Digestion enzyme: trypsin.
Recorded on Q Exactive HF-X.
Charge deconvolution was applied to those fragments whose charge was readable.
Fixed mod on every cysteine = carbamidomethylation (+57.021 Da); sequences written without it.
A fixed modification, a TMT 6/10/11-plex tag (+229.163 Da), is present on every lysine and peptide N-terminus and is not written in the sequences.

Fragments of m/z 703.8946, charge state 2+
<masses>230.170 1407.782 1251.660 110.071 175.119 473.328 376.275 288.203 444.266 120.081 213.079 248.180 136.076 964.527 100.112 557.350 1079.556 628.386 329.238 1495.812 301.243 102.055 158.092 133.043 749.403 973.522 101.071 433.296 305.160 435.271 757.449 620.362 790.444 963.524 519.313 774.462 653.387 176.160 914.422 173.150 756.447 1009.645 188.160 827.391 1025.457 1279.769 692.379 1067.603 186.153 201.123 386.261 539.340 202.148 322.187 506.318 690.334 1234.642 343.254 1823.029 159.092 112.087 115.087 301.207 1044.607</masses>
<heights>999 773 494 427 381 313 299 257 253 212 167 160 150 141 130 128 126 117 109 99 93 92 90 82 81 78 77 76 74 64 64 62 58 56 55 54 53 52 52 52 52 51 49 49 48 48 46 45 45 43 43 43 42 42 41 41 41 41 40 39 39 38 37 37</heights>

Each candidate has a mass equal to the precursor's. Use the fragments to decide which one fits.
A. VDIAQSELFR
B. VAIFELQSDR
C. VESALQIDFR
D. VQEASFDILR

A fits best. Count the b and y ions that match: 9 for A, 2 for B, 3 for C and 3 for D.

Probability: 99%
Peak assignments:
- tag ion, 230.170
- y1, 175.119
- b2, 444.266
- immonium F, 120.081
- b3, 557.350
- b4, 628.386
- b1, 329.238
- a1, 301.243
- immonium E, 102.055
- y1-NH3, 158.092
- immonium Q, 101.071
- y2-NH3, 305.160
- y3, 435.271
- y8, 963.524
- b5, 756.447
- b8-H2O, 1067.603
- b3-H2O, 539.340
- y2, 322.187
- immonium R-NH3, 112.087